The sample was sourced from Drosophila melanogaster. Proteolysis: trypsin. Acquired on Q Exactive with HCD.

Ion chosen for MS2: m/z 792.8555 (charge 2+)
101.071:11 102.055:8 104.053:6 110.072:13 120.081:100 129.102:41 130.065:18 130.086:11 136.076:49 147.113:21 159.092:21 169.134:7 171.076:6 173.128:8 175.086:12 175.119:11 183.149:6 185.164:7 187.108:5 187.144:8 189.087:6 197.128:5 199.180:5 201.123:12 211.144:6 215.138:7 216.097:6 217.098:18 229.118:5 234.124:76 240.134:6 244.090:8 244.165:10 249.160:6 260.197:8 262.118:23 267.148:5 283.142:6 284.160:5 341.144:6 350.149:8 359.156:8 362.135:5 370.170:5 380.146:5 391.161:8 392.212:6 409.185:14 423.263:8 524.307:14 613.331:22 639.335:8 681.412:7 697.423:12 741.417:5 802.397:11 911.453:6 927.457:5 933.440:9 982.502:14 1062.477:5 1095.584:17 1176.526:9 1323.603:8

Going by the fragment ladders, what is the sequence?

The neutral mass calculated from the precursor m/z 792.8555 and charge 2+ is 1583.696 Da.

Series: y; read from: C-terminus; start: water plus a proton (19.018):
y1 147.113: +128.095 = K
y2 260.197: +113.084 = L/I
y3 423.263: +163.066 = Y
y4 524.307: +101.044 = T
y5 639.335: +115.028 = D
y6 802.397: +163.062 = Y
y7 933.440: +131.043 = M
y8 1062.477: +129.037 = E
y9 1176.526: +114.049 = N
y10 1323.603: +147.077 = F
Intact peptide (MH+) less the final y ion: 261.10 = a gap that could be F + N

The b series goes from the N-terminus, and its starting value is a proton (1.007):
b2 262.118: +261.111 = a gap that could be F + N
b3 409.185: +147.067 = F

Reading, N- to C-terminus: (261.111 Da)FNEMYDTYLK (unresolved stretches are given as masses). L = Leu or Ile.

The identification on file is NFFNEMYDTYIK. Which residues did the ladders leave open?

261.111: NF, 261.111 by calculation
The peptide's calculated mass is 1583.697 Da.

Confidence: confident
Annotation: [(102.06, "imm E"), (104.05, "imm M"), (120.08, "imm F"), (129.10, "y1-H2O"), (130.09, "y1-NH3"), (136.08, "imm Y"), (147.11, "y1"), (216.10, "int. NE-CO"), (234.12, "a2"), (244.09, "int. NE"), (260.20, "y2"), (262.12, "b2"), (362.14, "int. YDT-H2O"), (380.15, "int. YDT"), (391.16, "int. FNE"), (409.19, "b3"), (423.26, "y3"), (524.31, "y4"), (639.34, "y5"), (802.40, "y6"), (933.44, "y7"), (1062.48, "y8"), (1176.53, "y9"), (1323.60, "y10")]